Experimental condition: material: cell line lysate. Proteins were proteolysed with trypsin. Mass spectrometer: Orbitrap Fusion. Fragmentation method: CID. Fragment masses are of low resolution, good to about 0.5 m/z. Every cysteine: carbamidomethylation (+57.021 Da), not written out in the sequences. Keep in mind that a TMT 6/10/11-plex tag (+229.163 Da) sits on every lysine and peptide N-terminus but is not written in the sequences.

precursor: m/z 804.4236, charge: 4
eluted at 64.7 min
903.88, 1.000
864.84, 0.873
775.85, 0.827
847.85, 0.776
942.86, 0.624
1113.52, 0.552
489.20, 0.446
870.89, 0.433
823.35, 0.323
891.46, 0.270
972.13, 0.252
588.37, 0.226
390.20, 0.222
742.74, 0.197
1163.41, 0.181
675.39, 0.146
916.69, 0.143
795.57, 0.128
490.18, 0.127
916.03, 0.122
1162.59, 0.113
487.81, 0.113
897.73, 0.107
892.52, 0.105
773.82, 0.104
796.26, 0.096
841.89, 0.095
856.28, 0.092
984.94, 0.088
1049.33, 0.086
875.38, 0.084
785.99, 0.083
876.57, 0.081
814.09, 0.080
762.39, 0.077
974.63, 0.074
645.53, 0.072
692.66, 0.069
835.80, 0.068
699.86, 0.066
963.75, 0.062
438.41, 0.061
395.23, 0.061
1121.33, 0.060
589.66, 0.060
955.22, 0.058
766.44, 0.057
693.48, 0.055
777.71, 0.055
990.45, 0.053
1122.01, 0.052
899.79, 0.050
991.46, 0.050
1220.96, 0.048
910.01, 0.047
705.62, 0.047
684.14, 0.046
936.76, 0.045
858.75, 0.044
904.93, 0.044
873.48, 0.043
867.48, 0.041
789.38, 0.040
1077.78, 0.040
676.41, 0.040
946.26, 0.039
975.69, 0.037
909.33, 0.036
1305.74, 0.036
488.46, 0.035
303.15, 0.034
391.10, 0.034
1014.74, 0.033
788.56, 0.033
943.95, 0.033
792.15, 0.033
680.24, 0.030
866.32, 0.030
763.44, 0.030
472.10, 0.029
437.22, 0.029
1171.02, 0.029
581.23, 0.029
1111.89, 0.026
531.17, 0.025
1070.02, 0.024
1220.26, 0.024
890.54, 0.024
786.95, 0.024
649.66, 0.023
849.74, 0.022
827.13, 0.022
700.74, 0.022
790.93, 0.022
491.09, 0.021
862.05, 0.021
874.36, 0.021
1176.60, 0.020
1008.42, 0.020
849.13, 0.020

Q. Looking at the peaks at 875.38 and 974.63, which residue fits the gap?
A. A difference of 99.25 is observed; it matches valine (V), residue mass 99.07.

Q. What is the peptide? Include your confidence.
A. {"QGYALLVSDLQQVWHEQVDTSVVSQR": "99%"}

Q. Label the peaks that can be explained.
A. y2 at 303.15, y3 at 390.20, y4 at 489.20, y5 at 588.37, y6 at 675.39, y8 at 891.46, y9 at 990.45, y13(2+) at 785.99, y22(3+) at 856.28, b5 at 762.39, b6 at 875.38, b7 at 974.63, b7(2+) at 487.81, b9 at 1176.60, b13(2+) at 823.35, b14(2+) at 916.03, b15(2+) at 984.94, b16(2+) at 1049.33, b17(2+) at 1113.52, b18(2+) at 1162.59, b19(2+) at 1220.26, y8-H2O at 873.48, y3+i at 391.10, y4+i at 490.18, y6+i at 676.41, b5+i at 763.44, y8-H2O+i at 874.36, y8+i at 892.52, b7+i at 975.69

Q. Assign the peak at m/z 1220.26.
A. m/z 1220.26: b19(2+), the first 19 residues (QGYALLVSDLQQVWHEQVD), charge 2+.